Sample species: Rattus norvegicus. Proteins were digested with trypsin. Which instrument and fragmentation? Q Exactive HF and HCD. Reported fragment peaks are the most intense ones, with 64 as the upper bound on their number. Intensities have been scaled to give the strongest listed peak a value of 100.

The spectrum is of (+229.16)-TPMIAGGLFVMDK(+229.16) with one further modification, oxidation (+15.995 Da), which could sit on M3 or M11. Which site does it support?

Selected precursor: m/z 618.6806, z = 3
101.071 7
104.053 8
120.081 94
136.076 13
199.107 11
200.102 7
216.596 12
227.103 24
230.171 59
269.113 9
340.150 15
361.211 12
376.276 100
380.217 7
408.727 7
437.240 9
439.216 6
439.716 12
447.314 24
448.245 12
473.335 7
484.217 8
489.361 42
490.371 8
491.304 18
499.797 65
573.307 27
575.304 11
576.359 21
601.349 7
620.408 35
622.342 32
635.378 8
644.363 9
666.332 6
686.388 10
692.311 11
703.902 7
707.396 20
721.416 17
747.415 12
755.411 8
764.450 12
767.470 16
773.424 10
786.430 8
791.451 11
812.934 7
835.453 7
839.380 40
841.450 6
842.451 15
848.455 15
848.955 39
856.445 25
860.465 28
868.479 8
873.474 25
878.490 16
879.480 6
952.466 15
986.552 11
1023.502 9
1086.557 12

M3, not M11, is consistent with y3 at 622.342, y4 at 721.416 and b7 at 873.474. Localized to M3: (+229.16)-TPM(+15.99)IAGGLFVMDK(+229.16).

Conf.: 0.90
Peak annotations: immonium M 104.053; immonium F 120.081; tag ion 230.171; y4++ 361.211; y1 376.276; y2 491.304; b3 575.304; y3 622.342; y4 721.416; y5 868.479; b7 873.474; b8 986.552